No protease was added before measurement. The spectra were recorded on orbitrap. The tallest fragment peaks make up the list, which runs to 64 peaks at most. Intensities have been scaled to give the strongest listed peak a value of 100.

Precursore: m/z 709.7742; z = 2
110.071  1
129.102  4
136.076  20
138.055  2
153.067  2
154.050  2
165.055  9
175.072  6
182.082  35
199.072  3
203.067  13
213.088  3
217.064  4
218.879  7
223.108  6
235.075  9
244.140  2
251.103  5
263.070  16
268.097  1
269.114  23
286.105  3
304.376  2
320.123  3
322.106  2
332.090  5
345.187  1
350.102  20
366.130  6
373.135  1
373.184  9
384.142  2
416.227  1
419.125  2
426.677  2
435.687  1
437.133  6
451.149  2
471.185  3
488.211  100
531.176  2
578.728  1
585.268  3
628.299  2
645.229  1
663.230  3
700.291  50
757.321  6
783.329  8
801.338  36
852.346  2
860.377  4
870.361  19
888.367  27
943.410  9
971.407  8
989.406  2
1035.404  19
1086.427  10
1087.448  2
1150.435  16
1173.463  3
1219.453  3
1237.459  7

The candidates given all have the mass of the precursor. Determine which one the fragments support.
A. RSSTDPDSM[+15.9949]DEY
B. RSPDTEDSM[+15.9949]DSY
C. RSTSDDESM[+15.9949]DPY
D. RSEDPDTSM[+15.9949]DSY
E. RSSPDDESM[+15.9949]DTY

(D)

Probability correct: 99%
Ions assigned:
182.082: y1
269.114: y2
384.142: y3
531.176: y4
244.140: b2
373.184: b3
488.211: b4
585.268: b5
700.291: b6
801.338: b7
888.367: b8
1035.404: b9
1150.435: b10
1237.459: b11
251.103: y2-H2O
366.130: y3-H2O
471.185: b4-NH3
783.329: b7-H2O
870.361: b8-H2O
435.687: b8-H2O++
971.407: b9-CH4SO
1173.463: b11-CH4SO
1219.453: b11-H2O
345.187: a3
860.377: a8
175.072: internal DS-CO
203.067: internal DS
213.088: internal DP
217.064: internal SM[+15.9949]-H2O
235.075: internal SM[+15.9949]
263.070: internal M[+15.9949]D
332.090: internal SM[+15.9949]D-H2O
350.102: internal SM[+15.9949]D
437.133: internal SM[+15.9949]DS
451.149: internal DTSM[+15.9949]
663.230: internal PDTSM[+15.9949]D
136.076: imm(Y)